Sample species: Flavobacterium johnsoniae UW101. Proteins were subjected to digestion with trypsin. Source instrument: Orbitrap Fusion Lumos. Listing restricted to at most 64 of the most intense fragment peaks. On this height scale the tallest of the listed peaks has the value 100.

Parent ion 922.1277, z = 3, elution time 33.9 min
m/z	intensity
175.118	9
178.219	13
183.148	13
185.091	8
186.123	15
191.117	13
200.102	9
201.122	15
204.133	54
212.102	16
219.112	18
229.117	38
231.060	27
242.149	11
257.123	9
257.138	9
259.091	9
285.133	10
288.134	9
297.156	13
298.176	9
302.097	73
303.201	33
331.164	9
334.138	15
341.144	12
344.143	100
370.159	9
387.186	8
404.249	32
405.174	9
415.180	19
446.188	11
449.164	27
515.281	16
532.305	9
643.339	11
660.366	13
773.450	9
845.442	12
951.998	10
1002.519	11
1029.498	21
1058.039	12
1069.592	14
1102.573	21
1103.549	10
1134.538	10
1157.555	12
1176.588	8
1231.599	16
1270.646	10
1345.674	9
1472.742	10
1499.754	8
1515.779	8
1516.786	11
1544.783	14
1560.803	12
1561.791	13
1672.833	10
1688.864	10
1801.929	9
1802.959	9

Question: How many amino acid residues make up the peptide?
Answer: 25 residues in total.

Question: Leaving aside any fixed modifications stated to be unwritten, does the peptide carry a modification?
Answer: No, none.

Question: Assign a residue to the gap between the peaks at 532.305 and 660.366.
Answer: The spacing comes out at 128.061. That corresponds to glutamine (Q), residue mass 128.059.

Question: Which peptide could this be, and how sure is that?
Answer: IDDAFAQTTIQGDRYPAQIQQTVGK
Certainty: 0.99

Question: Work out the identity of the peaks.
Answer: 186.123 -> y2-H2O; 191.117 -> internal-AF-CO; 200.102 -> internal-AQ; 201.122 -> a2; 204.133 -> y2; 219.112 -> internal-AF; 229.117 -> b2; 231.060 -> internal-DD; 242.149 -> internal-IQ; 257.123 -> internal-QQ; 297.156 -> internal-PAQ; 302.097 -> internal-DDA; 303.201 -> y3; 334.138 -> internal-DAF; 344.143 -> b3; 387.186 -> a4; 404.249 -> y4; 405.174 -> internal-DAFA; 415.180 -> b4; 449.164 -> internal-DDAF; 515.281 -> y5-NH3; 532.305 -> y5; 643.339 -> y6-NH3; 660.366 -> y6; 773.450 -> y7; 951.998 -> y17++; 1002.519 -> y18++; 1058.039 -> y19-NH3++; 1069.592 -> y10; 1231.599 -> b22++; 1560.803 -> y14; 1688.864 -> y15; 1801.929 -> y16

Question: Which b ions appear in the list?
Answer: b2, b3, b4 and b22.

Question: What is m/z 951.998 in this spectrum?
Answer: Peak at m/z 951.998, assigned y17++: the last 17 residues (TIQGDRYPAQIQQTVGK), charge 2+.